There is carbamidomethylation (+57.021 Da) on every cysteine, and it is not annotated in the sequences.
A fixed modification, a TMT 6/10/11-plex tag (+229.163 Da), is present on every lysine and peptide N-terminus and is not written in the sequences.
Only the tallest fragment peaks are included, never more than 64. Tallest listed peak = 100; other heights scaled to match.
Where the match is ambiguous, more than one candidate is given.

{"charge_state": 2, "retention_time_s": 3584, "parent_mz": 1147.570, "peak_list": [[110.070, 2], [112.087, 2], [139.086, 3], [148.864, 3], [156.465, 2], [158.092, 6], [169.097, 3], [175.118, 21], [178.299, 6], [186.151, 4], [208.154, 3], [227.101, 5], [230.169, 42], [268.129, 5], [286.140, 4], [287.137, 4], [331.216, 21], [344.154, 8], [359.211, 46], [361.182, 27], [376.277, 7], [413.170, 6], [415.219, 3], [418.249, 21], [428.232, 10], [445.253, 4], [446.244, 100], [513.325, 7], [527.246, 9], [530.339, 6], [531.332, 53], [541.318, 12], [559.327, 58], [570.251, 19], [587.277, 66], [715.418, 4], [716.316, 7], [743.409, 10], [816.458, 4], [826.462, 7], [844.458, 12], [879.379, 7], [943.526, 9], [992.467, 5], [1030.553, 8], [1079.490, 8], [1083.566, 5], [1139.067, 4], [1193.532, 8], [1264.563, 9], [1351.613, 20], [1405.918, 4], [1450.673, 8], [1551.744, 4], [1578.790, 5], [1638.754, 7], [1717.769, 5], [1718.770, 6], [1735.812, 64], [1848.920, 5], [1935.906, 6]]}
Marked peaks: 446.244 b2, 587.277 y5, 1735.812 y16, 559.327 b3, 531.332 a3, 359.211 b1, 230.169 intact tag, 361.182 y3, 175.118 y1, 331.216 a1, 418.249 a2, 1351.613 y12, 570.251 y5-NH3, 844.458 b6, 541.318 b3-H2O, 428.232 b2-H2O, 743.409 b5, 943.526 b7, 1264.563 y11, 1193.532 y10, 1030.553 b8, 1079.490 y9, 1450.673 y13, 344.154 y3-NH3, 1638.754 y15, 879.379 y7, 716.316 y6, 158.092 y1-NH3, 1718.770 y16-NH3, 1935.906 y18, 227.101 int(EP), 992.467 y8, 268.129 int(PST-H2O), 286.140 int(PST), 1139.067 prec-NH3++, 816.458 a6, 1551.744 y14, 287.137 y2-NH3, 715.418 a5, 112.087 R-NH3 immonium
Peptide call: ESLPSTVSANSLYEPEGER (99%)
Modified residues: only the fixed ones; Theoretical neutral mass: 2293.1277 Da; Intensity explained: 88%; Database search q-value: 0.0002; Residues whose order the peaks leave open: P15-E16, G17-E18

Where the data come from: Organisms in this study: Homo sapiens and Mus musculus. Proteolysis: trypsin. Tandem mass spectra were obtained by HCD.